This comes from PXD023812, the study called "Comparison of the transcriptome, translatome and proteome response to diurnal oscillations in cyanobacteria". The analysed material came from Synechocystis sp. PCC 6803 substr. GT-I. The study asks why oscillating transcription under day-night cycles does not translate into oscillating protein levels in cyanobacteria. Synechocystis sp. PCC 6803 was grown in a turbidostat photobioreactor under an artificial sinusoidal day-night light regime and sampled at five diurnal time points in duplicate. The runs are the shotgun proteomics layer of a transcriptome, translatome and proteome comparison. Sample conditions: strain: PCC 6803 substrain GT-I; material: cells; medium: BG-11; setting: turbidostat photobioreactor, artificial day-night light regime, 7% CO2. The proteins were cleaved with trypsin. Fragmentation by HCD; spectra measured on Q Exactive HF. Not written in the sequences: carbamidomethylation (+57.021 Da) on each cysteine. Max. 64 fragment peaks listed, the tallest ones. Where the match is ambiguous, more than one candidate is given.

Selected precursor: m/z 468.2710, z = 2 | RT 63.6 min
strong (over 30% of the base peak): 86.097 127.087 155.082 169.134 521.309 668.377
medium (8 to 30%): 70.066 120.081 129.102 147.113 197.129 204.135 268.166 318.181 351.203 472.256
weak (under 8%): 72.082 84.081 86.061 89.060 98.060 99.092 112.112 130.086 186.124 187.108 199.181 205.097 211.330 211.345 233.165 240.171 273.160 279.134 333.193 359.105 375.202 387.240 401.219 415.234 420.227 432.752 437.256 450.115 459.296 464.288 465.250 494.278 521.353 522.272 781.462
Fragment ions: 70.066 a1, 84.081 imm. K-NH3, 86.097 imm. L/I, 98.060 b1, 120.081 imm. F, 127.087 a2, 129.102 y1-H2O, 130.086 y1-NH3, 147.113 y1, 155.082 b2, 186.124 y2-H2O, 187.108 y2-NH3, 204.135 y2, 205.097 int(FG), 240.171 a3, 268.166 b3, 318.181 int(GLF), 333.193 y3-H2O, 351.203 y3, 375.202 int(GLFG), 387.240 a4, 415.234 b4, 464.288 y4, 465.250 int(FGLF), 472.256 b5, 521.309 y5, 668.377 y6, 781.462 y7
ID: (+26.02)-AGLFGLFGK (confidence 85%)
Monoisotopic mass: 934.5276 Da | Error: -0.2 ppm | Backbone bonds with an ion: 8 of 8 | Protein: Sll1911 protein (sll1911, P73253) | Location: 2-10 | Protein's organism: Synechocystis sp. | Neutral mass: 934.527 Da | Residues whose order the peaks leave open: none